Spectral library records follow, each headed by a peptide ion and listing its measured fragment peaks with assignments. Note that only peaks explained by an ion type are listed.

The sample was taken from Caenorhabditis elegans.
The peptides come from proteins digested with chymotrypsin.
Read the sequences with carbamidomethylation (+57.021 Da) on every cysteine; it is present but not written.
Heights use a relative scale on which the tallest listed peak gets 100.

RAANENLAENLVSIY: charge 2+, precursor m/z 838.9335
216.097 10 int. NE-CO
226.083 12 int. NE-H2O
244.094 14 int. NE
385.202 41 b7++
420.722 14 b8++
428.216 15 int. ENLA
542.265 24 b5
598.806 44 b11++
656.310 17 b6
769.398 26 b7
969.474 66 b9
1083.520 100 b10
1168.612 42 a11
1196.601 40 b11
1364.692 49 b13-H2O
ID confidence: 99%

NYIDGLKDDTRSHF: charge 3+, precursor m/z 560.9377
166.087 13 y1
201.124 5 int. ID-CO
229.119 8 int. ID
261.088 6 b2-NH3
278.114 30 b2
286.141 29 int. IDG
303.146 9 y2
390.179 7 y3
414.236 5 int. DGLK
546.280 6 y4
647.328 41 y5
745.331 5 y6-NH3
762.355 43 y6
860.357 7 y7-NH3
877.382 100 y7
988.455 8 y8-NH3
1005.477 88 y8
1118.563 11 y9
1157.573 7 y10-H2O
1175.584 74 y10
1272.601 23 y11-H2O
1290.612 90 y11
1385.684 12 y12-H2O
1403.695 56 y12
1566.759 10 y13
ID confidence: 99%

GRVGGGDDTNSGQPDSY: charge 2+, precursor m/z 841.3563
175.072 3 int. DS-CO
182.081 12 y1
185.092 18 int. PD-CO
197.103 5 b2-NH3
202.082 3 int. NS
203.066 10 int. DS
213.087 63 int. PD
214.130 5 b2
251.103 8 y2-H2O
269.113 21 y2
282.108 6 int. PDS-H2O
300.119 36 int. PDS
366.130 9 y3-H2O
384.141 3 y3
463.184 20 y4-H2O
481.194 44 y4
499.721 2 b11-H2O++
508.725 2 b11++
591.241 3 y5-H2O
599.291 19 b7
714.318 39 b8
815.364 6 b9
901.414 2 a10
912.380 3 b10-NH3
929.407 15 b10
988.445 9 a11
998.425 3 b11-H2O
1016.440 6 b11
1045.466 7 a12
1055.452 4 b12-H2O
1073.462 22 b12
1173.524 100 a13
1183.512 4 b13-H2O
1184.499 10 b13-NH3
1201.520 71 b13
1413.598 3 b15
ID confidence: 99%

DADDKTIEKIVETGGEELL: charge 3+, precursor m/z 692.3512
159.076 47 a2
185.165 15 int. IV-CO
187.072 66 b2
213.160 10 int. IV
215.139 22 int. TI
216.098 14 int. TGG
229.119 22 int. VE
241.082 28 int. EE-H2O
243.134 11 int. IE
244.093 26 int. GGE
245.186 61 y2
259.093 29 int. EE
298.103 12 int. GEE-H2O
302.099 32 b3
316.115 24 int. GEE
330.166 10 int. VET
345.141 32 int. ETGG
373.136 21 int. GGEE
417.126 38 b4
527.209 12 b5-H2O
545.221 29 b5
565.293 11 b10++
628.259 28 b6-H2O
646.270 70 b6
741.342 32 b7-H2O
759.355 46 b7
870.383 13 b8-H2O
888.397 100 b8
1016.491 42 b9
1101.575 10 a10
1111.564 34 b10-H2O
1129.572 55 b10
1228.645 56 b11
1329.695 13 a12
1357.686 50 b12
1458.736 20 b13
1515.752 10 b14
1572.778 18 b15
1673.823 15 a16
1683.810 21 b16-H2O
1701.823 36 b16
1802.869 14 a17
1812.853 15 b17-H2O
1830.864 59 b17
ID confidence: 99%

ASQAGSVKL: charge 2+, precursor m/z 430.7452
101.071 49 imm Q
131.082 32 a2
141.066 14 b2-H2O
159.077 27 b2
198.088 18 int. AGS-H2O
215.139 28 y4-NH3++
216.098 50 int. AGS
243.171 14 y2-NH3
260.197 100 y2
269.125 27 b3-H2O
287.135 20 b3
315.167 12 int. AGSV
359.266 14 y3
485.309 9 y5-H2O
503.320 33 y5
574.357 51 y6
684.405 23 y7-H2O
685.392 18 y7-NH3
789.449 10 y8
ID confidence: 99%